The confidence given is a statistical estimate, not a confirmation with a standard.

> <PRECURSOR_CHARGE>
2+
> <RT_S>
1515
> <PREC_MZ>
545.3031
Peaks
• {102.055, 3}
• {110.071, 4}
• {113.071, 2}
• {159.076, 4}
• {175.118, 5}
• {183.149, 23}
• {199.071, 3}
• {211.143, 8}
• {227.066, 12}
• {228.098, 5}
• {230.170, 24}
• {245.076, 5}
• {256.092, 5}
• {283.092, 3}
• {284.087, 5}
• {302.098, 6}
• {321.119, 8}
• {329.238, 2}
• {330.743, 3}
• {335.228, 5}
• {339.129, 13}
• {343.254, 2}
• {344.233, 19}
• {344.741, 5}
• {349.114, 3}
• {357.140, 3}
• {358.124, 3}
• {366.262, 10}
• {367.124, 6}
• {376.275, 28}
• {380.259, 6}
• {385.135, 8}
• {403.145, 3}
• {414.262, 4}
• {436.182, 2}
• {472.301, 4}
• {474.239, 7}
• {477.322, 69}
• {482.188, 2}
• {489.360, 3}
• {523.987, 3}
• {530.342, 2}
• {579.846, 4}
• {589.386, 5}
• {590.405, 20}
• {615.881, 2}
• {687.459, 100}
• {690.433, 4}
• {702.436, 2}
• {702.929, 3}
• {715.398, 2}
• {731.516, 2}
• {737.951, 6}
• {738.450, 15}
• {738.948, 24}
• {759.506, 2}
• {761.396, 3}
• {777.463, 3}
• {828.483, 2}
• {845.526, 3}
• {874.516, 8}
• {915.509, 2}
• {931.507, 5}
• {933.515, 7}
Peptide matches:
* EDGTPITK(tmt) [0.99]
Calculated mass: 1088.5916 Da
Mass error: +0.0 ppm
Intensity explained: 62%
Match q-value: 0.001
Fragment annotation: {"102.06": "a1", "159.08": "GT internal", "183.15": "PI-CO internal", "211.14": "PI internal", "227.07": "b2-H2O", "230.17": "cleaved tag", "245.08": "b2", "284.09": "b3-H2O", "302.10": "b3", "335.23": "y4-H2O²⁺", "344.23": "y4²⁺", "376.28": "y1", "385.14": "b4-H2O", "403.15": "b4", "414.26": "y6-H2O²⁺", "477.32": "y2", "482.19": "b5-H2O", "590.41": "y3", "687.46": "y4", "845.53": "y6"}

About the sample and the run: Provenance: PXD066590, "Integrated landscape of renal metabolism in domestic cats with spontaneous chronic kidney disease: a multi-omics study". Sample origin: Felis catus. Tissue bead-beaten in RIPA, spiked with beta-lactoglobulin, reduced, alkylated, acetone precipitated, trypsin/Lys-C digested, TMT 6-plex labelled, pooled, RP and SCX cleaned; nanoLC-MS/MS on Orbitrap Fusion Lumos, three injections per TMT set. Recorded for this sample: material: kidney cortex. The protease used was trypsin. Tandem mass spectra were obtained on Orbitrap Fusion Lumos.